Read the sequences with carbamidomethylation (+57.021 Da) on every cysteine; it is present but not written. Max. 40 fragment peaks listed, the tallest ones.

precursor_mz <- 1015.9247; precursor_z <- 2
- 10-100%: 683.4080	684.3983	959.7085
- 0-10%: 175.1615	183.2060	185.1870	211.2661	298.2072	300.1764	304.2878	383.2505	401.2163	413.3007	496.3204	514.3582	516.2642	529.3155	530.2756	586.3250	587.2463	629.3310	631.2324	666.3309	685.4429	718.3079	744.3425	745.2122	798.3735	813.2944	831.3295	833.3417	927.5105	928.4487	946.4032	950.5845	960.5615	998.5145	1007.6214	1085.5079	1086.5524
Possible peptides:
1) LPSDTDDSDASEDPGPGAER (confidence 0.60)
Neutral mass: 2029.835 Da
Fragment ions:
  666.3309 y7-NH3
  798.3735 y8
  831.3295 b8

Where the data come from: Sample conditions: run type: standard. Fragmentation = HCD. The sample consists of synthetic peptides.